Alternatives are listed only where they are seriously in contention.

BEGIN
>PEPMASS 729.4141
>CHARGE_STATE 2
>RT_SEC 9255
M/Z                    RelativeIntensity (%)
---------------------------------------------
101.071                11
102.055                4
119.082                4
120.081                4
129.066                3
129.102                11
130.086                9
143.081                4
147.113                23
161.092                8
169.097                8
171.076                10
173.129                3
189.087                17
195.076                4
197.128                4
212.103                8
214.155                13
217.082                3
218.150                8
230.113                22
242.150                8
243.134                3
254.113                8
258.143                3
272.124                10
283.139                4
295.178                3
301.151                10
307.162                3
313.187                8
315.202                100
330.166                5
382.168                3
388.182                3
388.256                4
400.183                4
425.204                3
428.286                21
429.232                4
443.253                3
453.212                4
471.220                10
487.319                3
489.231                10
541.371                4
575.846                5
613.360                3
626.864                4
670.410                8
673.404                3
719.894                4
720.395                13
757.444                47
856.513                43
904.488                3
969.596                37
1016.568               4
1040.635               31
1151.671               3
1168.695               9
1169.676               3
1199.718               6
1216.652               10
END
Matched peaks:
* 147.113 = y1 +K
* 218.150 = y2 +A
* 315.202 = y3 +P
* 428.286 = y4 +L
* 541.371 = y5 +L
* 670.410 = y6 +E
* 757.444 = y7 +S
* 856.513 = y8 +V
* 969.596 = y9 +L
* 1040.635 = y10 +A
* 1168.695 = y11 +Q
* 189.087 = b2 +TS
* 489.231 = b5 +TQA
* 129.102 = y1-H2O
* 130.086 = y1-NH3
* 1151.671 = y11-NH3
* 575.846 = y11-H2O 2+
* 626.864 = y12-NH3 2+
* 171.076 = b2-H2O
* 272.124 = b3-H2O
* 400.183 = b4-H2O
* 471.220 = b5-H2O
* 161.092 = a2
* 169.097 = int. PA
* 212.103 = int. TQ-H2O
* 217.082 = int. SE
* 230.113 = int. TQ
* 243.134 = int. EL
* 283.139 = int. TQA-H2O
* 301.151 = int. TQA
* 313.187 = int. QAL
* 330.166 = int. SEL
* 388.182 = int. STQA
* 429.232 = int. LVSE
* 443.253 = int. SELL
* 101.071 = Imm-Q
* 102.055 = Imm-E
Likeliest peptide: TSTQALVSELLPAK
ID confidence: high
Modifications: none
Precursor error: -0.0 ppm
Intensity explained: 80%
Cleavages seen: 12 of 13
Source protein: Nuclear mitotic apparatus protein 1 (NUMA1, Q14980)
Location: 1351-1364
Taxon: Homo sapiens
Observed mass: 1456.814 Da

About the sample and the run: organism=Homo sapiens. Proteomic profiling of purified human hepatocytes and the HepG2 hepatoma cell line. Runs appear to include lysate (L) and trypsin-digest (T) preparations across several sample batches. Experimental condition: method: Q Exactive, LC-MS/MS. Fragmentation type: HCD.